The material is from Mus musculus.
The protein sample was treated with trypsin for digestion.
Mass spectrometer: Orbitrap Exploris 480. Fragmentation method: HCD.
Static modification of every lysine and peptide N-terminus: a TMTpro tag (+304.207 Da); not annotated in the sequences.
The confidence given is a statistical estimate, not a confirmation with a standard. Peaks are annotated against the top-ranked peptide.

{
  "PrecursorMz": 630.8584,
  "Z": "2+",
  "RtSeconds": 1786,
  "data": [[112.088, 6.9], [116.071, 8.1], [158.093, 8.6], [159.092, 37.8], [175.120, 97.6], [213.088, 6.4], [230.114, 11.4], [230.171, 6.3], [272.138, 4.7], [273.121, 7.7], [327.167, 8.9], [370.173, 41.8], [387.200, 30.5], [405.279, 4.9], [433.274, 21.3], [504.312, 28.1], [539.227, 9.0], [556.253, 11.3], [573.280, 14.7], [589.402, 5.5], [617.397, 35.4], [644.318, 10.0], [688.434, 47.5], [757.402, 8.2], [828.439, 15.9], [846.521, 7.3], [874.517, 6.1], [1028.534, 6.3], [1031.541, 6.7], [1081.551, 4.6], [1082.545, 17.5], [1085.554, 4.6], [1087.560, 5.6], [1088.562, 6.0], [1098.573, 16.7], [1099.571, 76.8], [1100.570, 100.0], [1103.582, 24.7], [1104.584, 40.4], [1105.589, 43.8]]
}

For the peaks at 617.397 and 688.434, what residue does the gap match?
Gap 71.037: alanine (A), residue mass 71.037.

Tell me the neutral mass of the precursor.
Using (m/z − 1.00728) × 2, the mass is 1259.702 Da.

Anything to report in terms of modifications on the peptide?
No, none.

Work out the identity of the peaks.
175.120 → y1 +R
387.200 → y3 +PD
573.280 → y4 +W
644.318 → y5 +A
757.402 → y6 +L
828.439 → y7 +A
433.274 → b1 +Q
504.312 → b2 +A
617.397 → b3 +L
688.434 → b4 +A
874.517 → b5 +W
158.093 → y1-NH3
272.138 → y2-H2O
273.121 → y2-NH3
370.173 → y3-NH3
556.253 → y4-NH3
405.279 → a1
589.402 → a3
846.521 → a5
213.088 → internal PD
112.088 → imm. R-NH3
159.092 → imm. W

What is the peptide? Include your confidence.
QALAWPDR
Posterior probability: 99%

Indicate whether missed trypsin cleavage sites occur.
No site was missed.

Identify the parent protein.
Long-chain fatty acid transport protein 5 (Slc27a5, Q4LDG0), residues 122 to 129.